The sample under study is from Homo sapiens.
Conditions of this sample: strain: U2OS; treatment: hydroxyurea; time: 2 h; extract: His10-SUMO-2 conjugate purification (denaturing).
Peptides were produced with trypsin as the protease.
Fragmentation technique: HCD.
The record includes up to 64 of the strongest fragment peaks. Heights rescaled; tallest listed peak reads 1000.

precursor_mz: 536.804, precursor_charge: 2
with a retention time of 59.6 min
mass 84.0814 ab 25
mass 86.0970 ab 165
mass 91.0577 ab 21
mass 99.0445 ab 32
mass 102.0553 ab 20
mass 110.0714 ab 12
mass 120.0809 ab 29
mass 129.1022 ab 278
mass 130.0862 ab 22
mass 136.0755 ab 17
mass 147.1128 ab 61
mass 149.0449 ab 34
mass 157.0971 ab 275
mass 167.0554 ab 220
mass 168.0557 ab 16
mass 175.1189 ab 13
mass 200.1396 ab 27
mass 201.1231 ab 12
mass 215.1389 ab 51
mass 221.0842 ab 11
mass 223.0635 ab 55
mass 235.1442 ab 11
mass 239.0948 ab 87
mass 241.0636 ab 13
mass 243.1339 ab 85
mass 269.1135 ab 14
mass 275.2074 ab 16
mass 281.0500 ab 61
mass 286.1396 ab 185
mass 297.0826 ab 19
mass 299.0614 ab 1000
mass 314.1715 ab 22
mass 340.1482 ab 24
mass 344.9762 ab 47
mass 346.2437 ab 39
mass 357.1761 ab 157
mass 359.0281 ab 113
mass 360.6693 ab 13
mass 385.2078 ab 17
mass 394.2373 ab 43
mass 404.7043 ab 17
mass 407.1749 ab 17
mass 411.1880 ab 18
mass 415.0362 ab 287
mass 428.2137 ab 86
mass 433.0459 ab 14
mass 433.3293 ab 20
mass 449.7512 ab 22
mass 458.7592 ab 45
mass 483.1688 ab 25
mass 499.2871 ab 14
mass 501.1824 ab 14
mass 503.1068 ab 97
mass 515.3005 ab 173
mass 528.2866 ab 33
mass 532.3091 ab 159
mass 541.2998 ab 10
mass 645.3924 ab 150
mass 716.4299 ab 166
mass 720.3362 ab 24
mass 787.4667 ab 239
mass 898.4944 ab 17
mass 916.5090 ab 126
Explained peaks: y1 +K at 147.1128, y2 +K at 275.2074, y3 +A at 346.2437, y5 +GE at 532.3091, y6 +L at 645.3924, y7 +A at 716.4299, y8 +A at 787.4667, y8++ at 394.2373, y9 +E at 916.5090, y9++ at 458.7592, b1 +(carb)-L at 157.0971, b2 +E at 286.1396, b3 +A at 357.1761, b4 +A at 428.2137, b5 +L at 541.2998, y1-NH3 at 130.0862, y9-H2O at 898.4944, y9-H2O++ at 449.7512, a1 at 129.1022, p-NH3++ at 528.2866, internal-AK at 200.1396, internal-EAAL at 385.2078, Imm-K-NH3 at 84.0814, Imm-L/I at 86.0970, Imm-E at 102.0553
First choice: (carb)-LEAALGEAKK 99%
Modifications: carbamylation on the N-terminus
Formula: C46H81N13O16
Monoisotopic mass: 1071.5924 Da
Intensity explained: 46%
Cleavages seen: 8 of 9
Protein match: Prelamin-A/C (LMNA, P02545)
Residues: 172-181
Species: Homo sapiens